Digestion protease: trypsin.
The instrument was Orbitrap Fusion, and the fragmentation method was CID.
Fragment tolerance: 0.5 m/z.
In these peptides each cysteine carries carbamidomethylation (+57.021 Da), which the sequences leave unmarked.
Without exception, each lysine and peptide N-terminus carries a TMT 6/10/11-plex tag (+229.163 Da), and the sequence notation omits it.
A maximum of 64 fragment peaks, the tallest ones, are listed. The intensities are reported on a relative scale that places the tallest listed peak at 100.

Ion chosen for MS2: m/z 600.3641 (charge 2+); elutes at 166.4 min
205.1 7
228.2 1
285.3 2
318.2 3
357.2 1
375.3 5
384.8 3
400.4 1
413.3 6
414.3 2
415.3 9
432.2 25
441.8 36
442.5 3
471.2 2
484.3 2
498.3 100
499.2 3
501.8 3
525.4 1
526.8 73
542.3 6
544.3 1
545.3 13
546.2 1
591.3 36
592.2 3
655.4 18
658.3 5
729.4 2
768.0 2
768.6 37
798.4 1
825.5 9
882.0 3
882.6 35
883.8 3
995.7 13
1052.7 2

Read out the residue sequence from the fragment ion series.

The uncharged mass of the precursor at m/z 600.3641 (2+) is 1198.714 Da.

Reading the y ions from the C-terminus, with water plus a proton (19.018) as the start:
y ion 205.1: +186.1 = possibly W, or A + D, or E + G, or S + V (order not shown)
y ion 318.2: +113.1 = L/I
y ion 375.3: +57.1 = G
y ion 432.2: +56.9 = G
y ion 545.3: +113.1 = L/I
y ion 658.3: +113.0 = L/I
MH+ minus the last y ion: 541.4 = tentatively R + R, after taking off the terminal +229.16

Starting from a proton (1.007), the b series reads from the N-terminus:
b ion 542.3: +541.3 = tentatively R + R, after taking off the terminal +229.16
b ion 655.4: +113.1 = L/I
b ion 768.6: +113.2 = L/I
b ion 825.5: +56.9 = G
b ion 882.6: +57.1 = G
b ion 995.7: +113.1 = L/I
b ion 1052.7: +57.0 = G
Last b ion to whole peptide (MH+, less water): 129.0 = E

From these steps alone: <gap 541.3>LLGGLGE. Any L could be I.

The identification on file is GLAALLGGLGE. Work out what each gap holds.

[+229.1629]-GLAA weighs 541.343, for the gap of 541.3.
Its calculated mass is 1198.712 Da, and the precursor gives 1198.714.

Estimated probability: 99%
What each peak is:
y2	205.1
y3	318.2
y4-H2O	357.2
y4	375.3
y5	432.2
b4	542.3
y6	545.3
y6+i	546.2
precursor-H2O(2+)	591.3
b5	655.4
y7	658.3
b6	768.6
b7	825.5
b8	882.6
b8+i	883.8
b9	995.7
b10	1052.7